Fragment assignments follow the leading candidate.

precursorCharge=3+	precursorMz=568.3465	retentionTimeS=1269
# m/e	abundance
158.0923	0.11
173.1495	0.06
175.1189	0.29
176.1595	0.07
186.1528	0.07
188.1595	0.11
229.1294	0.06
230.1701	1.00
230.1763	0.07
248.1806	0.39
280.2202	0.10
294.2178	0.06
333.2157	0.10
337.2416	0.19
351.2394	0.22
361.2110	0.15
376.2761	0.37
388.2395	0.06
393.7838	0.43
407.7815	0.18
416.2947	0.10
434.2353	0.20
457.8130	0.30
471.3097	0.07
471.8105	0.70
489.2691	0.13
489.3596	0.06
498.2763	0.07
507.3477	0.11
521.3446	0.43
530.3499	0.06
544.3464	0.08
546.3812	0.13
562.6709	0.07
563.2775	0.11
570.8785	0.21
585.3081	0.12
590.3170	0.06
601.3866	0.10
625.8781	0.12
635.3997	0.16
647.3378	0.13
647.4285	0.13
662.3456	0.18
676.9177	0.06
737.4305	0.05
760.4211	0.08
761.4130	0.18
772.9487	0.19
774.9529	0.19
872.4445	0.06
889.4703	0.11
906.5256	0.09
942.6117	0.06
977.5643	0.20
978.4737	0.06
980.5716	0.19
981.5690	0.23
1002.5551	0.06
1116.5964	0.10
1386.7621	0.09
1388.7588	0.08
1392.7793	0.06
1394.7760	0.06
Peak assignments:
mz,ion
175.1189,y_1 +R
434.2353,y_4 +TSA
563.2775,y_5 +E
662.3456,y_6 +V
761.4130,y_7 +V
889.4703,y_8 +Q
1002.5551,y_9 +L
1116.5964,y_10 +N
294.2178,b_1^2+ +[+229.1629]-K[+229.1629]
351.2394,b_2^2+ +N
407.7815,b_3^2+ +L
942.6117,b_4 +Q
471.8105,b_4^2+
521.3446,b_5^2+ +V
570.8785,b_6^2+ +V
635.3997,b_7^2+ +E
158.0923,y_1-NH3
229.1294,y_2-NH3
872.4445,y_8-NH3
676.9177,b_8-H2O^2+
562.6709,precursor-NH3^3+
230.1701,cleaved tag
Shortlist:
  [+229.1629]-K[+229.1629]NLQVVETSAR (confidence 0.99)
Modified residues: a TMT 6/10/11-plex tag on the N-terminus and a TMT 6/10/11-plex tag on K1
Calculated mass: 1702.0143 Da
Precursor error: +2.0 ppm
Share of listed intensity explained: 45%
Cleavages seen: 8 of 10
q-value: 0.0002
Precursor neutral mass: 1702.018 Da
Order not fixed by the main ion series: T8-A10

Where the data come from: The origin of the sample is Rattus norvegicus. Sample details: material: whole brain. For digestion, trypsin was used. MS/MS on Orbitrap Fusion, fragmentation by HCD.